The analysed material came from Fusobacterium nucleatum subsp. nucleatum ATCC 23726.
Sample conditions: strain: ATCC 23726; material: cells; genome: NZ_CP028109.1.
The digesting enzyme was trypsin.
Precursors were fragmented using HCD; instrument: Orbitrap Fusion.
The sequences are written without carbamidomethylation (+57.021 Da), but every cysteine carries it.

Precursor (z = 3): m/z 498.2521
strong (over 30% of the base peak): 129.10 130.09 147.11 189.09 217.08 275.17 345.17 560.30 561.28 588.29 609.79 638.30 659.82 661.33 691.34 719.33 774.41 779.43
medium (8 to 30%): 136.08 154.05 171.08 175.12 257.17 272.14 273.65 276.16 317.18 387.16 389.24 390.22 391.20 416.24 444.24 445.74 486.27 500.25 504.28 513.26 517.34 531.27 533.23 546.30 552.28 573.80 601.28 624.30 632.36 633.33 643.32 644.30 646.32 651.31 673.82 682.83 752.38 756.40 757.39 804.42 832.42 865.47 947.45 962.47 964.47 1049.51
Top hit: RGMVSGMIDRN[Deamidated]GAK
Chance of being right: 0.99
Modified residues: deamidation on N11
Elemental formula: C59H105N21O20S2
Error: +3.9 ppm
Intensity explained: 67%
Bonds covered: 11 of 13
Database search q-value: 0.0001
From protein: Elongation factor G (fusA, Q8R602)
Residues: 628-641
Protein's organism: Fusobacterium nucleatum
Observed mass: 1491.734 Da
Explained peaks: 129.10 y1-H2O, 130.09 y1-NH3, 147.11 y1, 272.14 DR internal, 273.65 y5++, 275.17 y3, 317.18 a3, 345.17 b3, 387.16 DRN[Deamidated] internal, 416.24 a4, 444.24 b4, 500.25 IDRN[Deamidated] internal, 513.26 b5-H2O, 531.27 b5, 546.30 y5, 552.28 b10++, 560.30 a6, 588.29 b6, 601.28 b11-NH3++, 609.79 b11++, 638.30 b12++, 643.32 y6-H2O, 644.30 y6-NH3, 659.82 y13-H2O++, 661.33 y6, 673.82 b13++, 691.34 a7, 719.33 b7, 756.40 y7-H2O, 757.39 y7-NH3, 774.41 y7, 804.42 a8, 832.42 b8, 947.45 b9, 962.47 y9, 1049.51 y10